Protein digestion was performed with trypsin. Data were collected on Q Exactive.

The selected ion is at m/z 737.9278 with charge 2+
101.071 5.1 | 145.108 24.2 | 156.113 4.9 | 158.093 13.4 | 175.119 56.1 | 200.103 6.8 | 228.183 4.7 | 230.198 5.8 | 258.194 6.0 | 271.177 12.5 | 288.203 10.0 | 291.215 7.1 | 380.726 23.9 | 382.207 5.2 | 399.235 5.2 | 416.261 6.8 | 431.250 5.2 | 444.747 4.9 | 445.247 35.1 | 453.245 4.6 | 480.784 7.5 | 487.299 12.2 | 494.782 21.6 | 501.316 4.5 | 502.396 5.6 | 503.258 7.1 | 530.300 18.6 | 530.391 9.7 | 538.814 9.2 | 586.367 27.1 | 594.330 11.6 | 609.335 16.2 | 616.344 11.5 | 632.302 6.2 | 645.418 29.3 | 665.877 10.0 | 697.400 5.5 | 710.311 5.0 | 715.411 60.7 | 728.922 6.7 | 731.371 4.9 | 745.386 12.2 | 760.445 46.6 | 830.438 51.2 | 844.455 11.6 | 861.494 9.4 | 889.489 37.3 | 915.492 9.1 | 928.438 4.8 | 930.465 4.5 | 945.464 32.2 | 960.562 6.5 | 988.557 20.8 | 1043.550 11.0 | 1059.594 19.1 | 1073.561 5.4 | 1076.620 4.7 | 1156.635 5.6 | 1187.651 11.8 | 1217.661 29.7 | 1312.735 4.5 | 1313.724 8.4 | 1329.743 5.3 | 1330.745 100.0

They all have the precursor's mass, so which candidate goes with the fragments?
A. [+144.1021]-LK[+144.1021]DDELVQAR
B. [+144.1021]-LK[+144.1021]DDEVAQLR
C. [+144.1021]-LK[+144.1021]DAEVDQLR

Result: B, [+144.1021]-LK[+144.1021]DDEVAQLR. b and y ions with a match: 13 for A, 22 for B and 14 for C.

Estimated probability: 99%
Fragment assignments:
- 101.071: immonium Q
- 145.108: cleaved tag
- 158.093: y1-17
- 175.119: y1
- 200.103: int(AQ)
- 230.198: a1
- 258.194: b1
- 271.177: y2-17
- 288.203: y2
- 399.235: y3-17
- 416.261: y3
- 445.247: b5^2+
- 487.299: y4
- 494.782: b6^2+
- 502.396: a2
- 503.258: int(K[+144.1021]DD)
- 530.300: b7^2+
- 530.391: b2
- 586.367: y5
- 594.330: b8^2+
- 609.335: y9^2+
- 632.302: int(K[+144.1021]DDE)
- 645.418: b3
- 697.400: y6-18
- 715.411: y6
- 728.922: precursor-18^2+
- 760.445: b4
- 830.438: y7
- 861.494: a5
- 889.489: b5
- 928.438: y8-17
- 945.464: y8
- 960.562: a6
- 988.557: b6
- 1059.594: b7
- 1187.651: b8
- 1217.661: y9